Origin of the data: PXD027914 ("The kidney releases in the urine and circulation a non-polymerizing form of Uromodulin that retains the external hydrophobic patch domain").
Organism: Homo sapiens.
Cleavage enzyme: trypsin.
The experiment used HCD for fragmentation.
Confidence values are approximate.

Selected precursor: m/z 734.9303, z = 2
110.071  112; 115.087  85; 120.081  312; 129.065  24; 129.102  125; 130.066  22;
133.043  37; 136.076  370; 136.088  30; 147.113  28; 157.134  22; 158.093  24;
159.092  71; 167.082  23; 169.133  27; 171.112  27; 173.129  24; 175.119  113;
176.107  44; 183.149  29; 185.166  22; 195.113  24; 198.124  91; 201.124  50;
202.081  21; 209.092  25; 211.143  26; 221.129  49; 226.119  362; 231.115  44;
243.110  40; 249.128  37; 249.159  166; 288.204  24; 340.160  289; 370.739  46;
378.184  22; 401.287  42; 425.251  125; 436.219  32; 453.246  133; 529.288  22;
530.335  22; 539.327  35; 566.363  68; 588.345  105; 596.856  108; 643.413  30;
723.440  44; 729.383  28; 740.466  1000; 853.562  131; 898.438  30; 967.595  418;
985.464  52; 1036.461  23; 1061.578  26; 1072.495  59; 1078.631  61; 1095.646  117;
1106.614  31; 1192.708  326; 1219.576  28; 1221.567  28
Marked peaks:
m/z 175.119: y(1) +R
m/z 288.204: y(2) +I
m/z 401.287: y(3) +I
m/z 530.335: y(4) +E
m/z 643.413: y(5) +L
m/z 740.466: y(6) +P
m/z 370.739: y(6)++
m/z 853.562: y(7) +I
m/z 967.595: y(8) +N
m/z 1095.646: y(9) +Q
m/z 1192.708: y(10) +P
m/z 596.856: y(10)++
m/z 729.383: b(6)
m/z 158.093: y(1)-NH3
m/z 723.440: y(6)-NH3
m/z 1078.631: y(9)-NH3
m/z 539.327: y(9)-H2O++
m/z 588.345: y(10)-NH3++
m/z 249.159: a(2)
m/z 183.149: int LP-CO
m/z 198.124: int PQ-CO
m/z 211.143: int LP
m/z 226.119: int PQ
m/z 243.110: int QN
m/z 340.160: int PQN
m/z 453.246: int LPQN
m/z 136.076: immonium Y
Peptide: YLPQNIPLEIIR [99%]
Chemical formula: C69H113N17O18; Calculated mass: 1467.8449 Da; Error: +0.7 ppm; Cleavages seen: 10 of 11; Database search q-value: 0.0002; From protein: Thyrotropin-releasing hormone-degrading ectoenzyme (TRHDE, Q9UKU6); Protein's organism: Homo sapiens; Order not shown by the fragments: Y1-L2